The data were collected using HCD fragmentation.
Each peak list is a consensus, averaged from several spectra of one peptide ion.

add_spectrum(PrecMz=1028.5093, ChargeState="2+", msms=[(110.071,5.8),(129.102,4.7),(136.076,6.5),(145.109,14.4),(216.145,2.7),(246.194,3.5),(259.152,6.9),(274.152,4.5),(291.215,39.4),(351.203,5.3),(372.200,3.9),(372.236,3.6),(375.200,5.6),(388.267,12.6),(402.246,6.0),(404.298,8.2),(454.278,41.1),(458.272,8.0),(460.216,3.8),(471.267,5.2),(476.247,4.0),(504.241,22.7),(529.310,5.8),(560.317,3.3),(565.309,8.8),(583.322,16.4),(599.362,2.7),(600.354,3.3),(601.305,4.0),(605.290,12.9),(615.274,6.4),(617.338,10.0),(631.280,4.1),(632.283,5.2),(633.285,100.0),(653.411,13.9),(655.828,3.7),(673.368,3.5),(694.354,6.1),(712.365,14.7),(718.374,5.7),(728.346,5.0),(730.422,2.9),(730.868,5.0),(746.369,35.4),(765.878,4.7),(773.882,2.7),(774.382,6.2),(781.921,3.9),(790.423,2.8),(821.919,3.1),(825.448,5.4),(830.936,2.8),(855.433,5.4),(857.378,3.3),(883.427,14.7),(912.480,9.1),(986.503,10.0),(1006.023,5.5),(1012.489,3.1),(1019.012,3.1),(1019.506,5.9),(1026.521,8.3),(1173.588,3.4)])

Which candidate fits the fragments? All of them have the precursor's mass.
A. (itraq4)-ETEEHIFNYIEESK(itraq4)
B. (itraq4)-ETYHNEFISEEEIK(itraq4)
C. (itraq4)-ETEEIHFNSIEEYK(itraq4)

Best fit: C

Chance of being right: 99%
Matched peaks: 291.22 is y1, 454.28 is y2, 583.32 is y3, 712.37 is y4, 825.45 is y5, 912.48 is y6, 1026.52 is y7, 1173.59 is y8, 655.83 is y9++, 274.15 is b1, 375.20 is b2, 504.24 is b3, 633.29 is b4, 746.37 is b5, 883.43 is b6, 565.31 is y3-H2O, 694.35 is y4-H2O, 615.27 is b4-H2O, 1012.49 is b7-H2O, 476.25 is a3, 605.29 is a4, 718.37 is a5, 855.43 is a6, 1019.51 is precursor-H2O++, 110.07 is imm. H, 136.08 is imm. Y, 145.11 is whole tag